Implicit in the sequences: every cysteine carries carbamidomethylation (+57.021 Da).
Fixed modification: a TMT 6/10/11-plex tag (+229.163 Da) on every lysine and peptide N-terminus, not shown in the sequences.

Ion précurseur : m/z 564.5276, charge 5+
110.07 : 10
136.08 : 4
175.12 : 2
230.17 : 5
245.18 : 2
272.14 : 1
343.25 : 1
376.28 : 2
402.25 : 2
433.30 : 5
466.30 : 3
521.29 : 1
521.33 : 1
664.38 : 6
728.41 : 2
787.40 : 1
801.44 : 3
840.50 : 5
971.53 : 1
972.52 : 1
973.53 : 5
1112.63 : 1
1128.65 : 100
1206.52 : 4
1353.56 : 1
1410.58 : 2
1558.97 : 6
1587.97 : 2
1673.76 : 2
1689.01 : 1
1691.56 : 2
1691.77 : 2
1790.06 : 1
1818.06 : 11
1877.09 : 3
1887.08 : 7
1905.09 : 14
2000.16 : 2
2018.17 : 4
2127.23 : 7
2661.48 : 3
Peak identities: 376.28: y(1)+, 433.30: y(2)+, 664.38: y(5)+, 801.44: y(6)+, 1587.97: b(8)+, 1689.01: b(9)+, 1818.06: b(10)+, 1905.09: b(11)+, 2018.17: b(12)+, 1887.08: b(11)-H2O+, 2000.16: b(12)-H2O+, 1790.06: a(10)+, 1877.09: a(11)+, 110.07: imm H, 230.17: tag ion
Call: KESAVKQETESLHGSSGK
Probability correct: 90%
Chemical formula: C110[13C]16H212N28[15N]4O39
Bonds covered: 8 of 17
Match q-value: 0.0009
Protein's organism: Homo sapiens
Observed mass: 2817.602 Da
Stretches of unproven order: K1-E8, G14-S16

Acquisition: Taxon: Homo sapiens. Sample conditions: material: esophageal biopsy; multiplexed: Barrett's esophagus, paired adjacent normal and non-Barrett's control biopsies. The proteins underwent trypsin digestion. The experiment used Q Exactive HF-X as its mass spectrometer. Fragment peaks have been charge-reduced to 1+ wherever their charge could be determined.